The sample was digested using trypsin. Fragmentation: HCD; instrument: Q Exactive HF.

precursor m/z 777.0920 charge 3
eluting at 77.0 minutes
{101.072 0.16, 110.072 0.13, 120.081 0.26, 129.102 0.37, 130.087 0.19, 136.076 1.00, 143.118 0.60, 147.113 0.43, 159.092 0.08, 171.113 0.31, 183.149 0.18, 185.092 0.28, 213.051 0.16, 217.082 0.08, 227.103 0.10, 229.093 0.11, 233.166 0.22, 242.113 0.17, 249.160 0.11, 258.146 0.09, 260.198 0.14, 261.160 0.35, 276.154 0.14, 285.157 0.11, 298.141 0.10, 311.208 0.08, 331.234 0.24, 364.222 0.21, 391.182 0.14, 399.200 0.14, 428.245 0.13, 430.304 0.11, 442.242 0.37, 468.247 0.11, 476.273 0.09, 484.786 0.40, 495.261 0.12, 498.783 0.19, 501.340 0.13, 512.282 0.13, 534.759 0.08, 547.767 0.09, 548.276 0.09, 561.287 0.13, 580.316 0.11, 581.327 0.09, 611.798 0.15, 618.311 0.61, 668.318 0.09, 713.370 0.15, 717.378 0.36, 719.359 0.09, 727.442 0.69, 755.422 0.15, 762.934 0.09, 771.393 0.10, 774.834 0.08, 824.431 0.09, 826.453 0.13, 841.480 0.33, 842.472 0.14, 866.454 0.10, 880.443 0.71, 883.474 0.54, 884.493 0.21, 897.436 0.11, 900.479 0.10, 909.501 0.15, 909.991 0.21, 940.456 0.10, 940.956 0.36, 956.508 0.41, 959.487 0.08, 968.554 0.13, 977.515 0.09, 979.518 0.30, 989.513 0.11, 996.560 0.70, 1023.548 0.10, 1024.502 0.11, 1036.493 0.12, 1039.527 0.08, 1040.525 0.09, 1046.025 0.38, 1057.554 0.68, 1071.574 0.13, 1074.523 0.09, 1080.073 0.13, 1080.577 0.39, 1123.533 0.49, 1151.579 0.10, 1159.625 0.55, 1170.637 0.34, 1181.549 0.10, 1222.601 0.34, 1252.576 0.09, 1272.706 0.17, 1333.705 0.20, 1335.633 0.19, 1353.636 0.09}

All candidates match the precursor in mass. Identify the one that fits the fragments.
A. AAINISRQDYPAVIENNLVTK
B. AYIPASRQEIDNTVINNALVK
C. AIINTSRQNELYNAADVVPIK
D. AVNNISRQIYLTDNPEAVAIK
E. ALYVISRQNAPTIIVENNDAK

Option D, AVNNISRQIYLTDNPEAVAIK.

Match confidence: confident, 99%
Labelled peaks:
147.113 y1+
260.198 y2+
331.234 y3+
430.304 y4+
501.340 y5+
727.442 y7+
364.222 y7++
841.480 y8+
956.508 y9+
1057.554 y10+
1170.637 y11+
1333.705 y12+
909.501 y16++
1080.073 y19++
171.113 b2+
285.157 b3+
399.200 b4+
512.282 b5+
755.422 b7+
883.474 b8+
442.242 b8++
996.560 b9+
498.783 b9++
1159.625 b10+
580.316 b10++
1272.706 b11+
129.102 y1-H2O+
130.087 y1-NH3+
1040.525 y10-NH3+
1071.574 y19-NH3++
495.261 b5-NH3+
866.454 b8-NH3+
143.118 a2+
217.082 internal TD
227.103 internal PE
229.093 internal NN
298.141 internal PEA
468.247 internal PEAVA
581.327 internal PEAVAI
101.072 imm. Q
136.076 imm. Y